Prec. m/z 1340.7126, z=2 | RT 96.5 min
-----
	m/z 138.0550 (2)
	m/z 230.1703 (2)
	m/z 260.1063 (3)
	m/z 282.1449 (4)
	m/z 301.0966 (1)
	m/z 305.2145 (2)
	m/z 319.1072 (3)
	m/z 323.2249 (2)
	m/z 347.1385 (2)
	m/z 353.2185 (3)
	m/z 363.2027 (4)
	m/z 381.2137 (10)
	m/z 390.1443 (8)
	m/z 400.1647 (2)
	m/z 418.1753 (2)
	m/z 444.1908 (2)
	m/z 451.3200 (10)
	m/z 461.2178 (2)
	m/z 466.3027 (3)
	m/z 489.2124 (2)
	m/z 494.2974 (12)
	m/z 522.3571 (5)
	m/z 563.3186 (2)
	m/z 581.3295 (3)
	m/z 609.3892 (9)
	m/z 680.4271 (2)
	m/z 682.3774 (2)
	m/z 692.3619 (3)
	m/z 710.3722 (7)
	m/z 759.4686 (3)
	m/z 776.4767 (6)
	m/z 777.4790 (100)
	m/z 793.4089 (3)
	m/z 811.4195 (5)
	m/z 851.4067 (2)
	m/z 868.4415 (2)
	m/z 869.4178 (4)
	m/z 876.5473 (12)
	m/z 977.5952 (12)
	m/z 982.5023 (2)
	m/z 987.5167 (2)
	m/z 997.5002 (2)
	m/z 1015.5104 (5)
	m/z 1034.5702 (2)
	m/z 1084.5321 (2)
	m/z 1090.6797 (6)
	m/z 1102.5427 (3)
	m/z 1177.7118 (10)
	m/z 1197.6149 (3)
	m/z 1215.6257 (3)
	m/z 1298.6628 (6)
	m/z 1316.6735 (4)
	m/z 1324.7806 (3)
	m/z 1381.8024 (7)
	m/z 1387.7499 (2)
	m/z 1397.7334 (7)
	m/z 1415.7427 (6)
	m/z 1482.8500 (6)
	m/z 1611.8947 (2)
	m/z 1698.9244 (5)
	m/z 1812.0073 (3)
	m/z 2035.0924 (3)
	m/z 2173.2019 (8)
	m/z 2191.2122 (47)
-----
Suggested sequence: VC[Carbamidomethyl]SAAPPSVLSETGFSLTVPASAK[TMTpro] (confidence 99%)
PTMs: carbamidomethylation on C2 and a TMTpro tag on K24 | Calculated mass: 2679.4114 Da | Explained intensity: 63% | Backbone bonds with an ion: 19 of 23 | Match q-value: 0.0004 | Protein match: Reticulon-3 (Rtn3, Q6RJR6)
Interpreted peaks:
260.1063: b2
282.1449: internal PPS
301.0966: internal C[Carbamidomethyl]SA-H2O
305.2145: tag ion
319.1072: internal C[Carbamidomethyl]SA
347.1385: b3
381.2137: internal PPSV
390.1443: internal C[Carbamidomethyl]SAA
400.1647: b4-H2O
418.1753: b4
451.3200: y1
461.2178: a5
489.2124: b5
494.2974: internal PPSVL
522.3571: y2
581.3295: internal PPSVLS
609.3892: y3
680.4271: y4
759.4686: y5-H2O
777.4790: y5
851.4067: b9-H2O
869.4178: b9
876.5473: y6
977.5952: y7
982.5023: b10
1090.6797: y8
1177.7118: y9
1324.7806: y10
1381.8024: y11
1482.8500: y12
1611.8947: y13
1698.9244: y14
1812.0073: y15

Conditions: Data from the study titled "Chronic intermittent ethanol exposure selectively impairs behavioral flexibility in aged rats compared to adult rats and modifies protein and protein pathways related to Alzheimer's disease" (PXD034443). Sampled organism(s): Rattus norvegicus. Recorded for this sample: material: hippocampus; time: young adult (8 weeks old at start); tmt mix: ethanol gavage and water gavage rats; fraction: 4. Cleaved with trypsin. The instrument in this experiment was Q Exactive HF.